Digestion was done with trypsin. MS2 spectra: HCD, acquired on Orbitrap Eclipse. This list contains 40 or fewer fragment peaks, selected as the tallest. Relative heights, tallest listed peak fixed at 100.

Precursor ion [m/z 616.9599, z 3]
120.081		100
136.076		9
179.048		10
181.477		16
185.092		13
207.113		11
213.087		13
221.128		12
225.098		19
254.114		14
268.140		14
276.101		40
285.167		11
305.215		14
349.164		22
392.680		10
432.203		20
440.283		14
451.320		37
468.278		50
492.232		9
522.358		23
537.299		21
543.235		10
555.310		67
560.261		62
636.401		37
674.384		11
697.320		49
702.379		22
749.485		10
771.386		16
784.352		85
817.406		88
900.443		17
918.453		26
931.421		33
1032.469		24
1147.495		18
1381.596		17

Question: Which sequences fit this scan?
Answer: {"(tmtpro)-YSFDTFSHQRPC(cam)": "99%"}

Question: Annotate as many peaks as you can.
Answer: 120.081 F immonium, 136.076 Y immonium, 179.048 y1, 225.098 int. SH, 276.101 y2, 285.167 int. QR, 305.215 intact tag, 349.164 y5^2, 392.680 y6^2, 432.203 y3, 440.283 a1, 468.278 b1, 537.299 b2-18, 543.235 y4-17, 555.310 b2, 560.261 y4, 674.384 a3, 697.320 y5, 702.379 b3, 784.352 y6, 817.406 b4, 900.443 b5-18, 918.453 b5, 931.421 y7, 1032.469 y8, 1147.495 y9, 1381.596 y11

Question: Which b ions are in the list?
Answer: b1, b2, b3, b4 and b5.

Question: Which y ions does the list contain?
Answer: y1, y2, y3, y4, y5, y6, y7, y8, y9 and y11.

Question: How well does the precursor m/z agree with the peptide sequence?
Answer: With a calculated m/z of 616.9601, the error comes to -0.4 ppm.

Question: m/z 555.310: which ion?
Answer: m/z 555.310 is labelled b2, which refers to the first 2 residues (YS), charge 1+.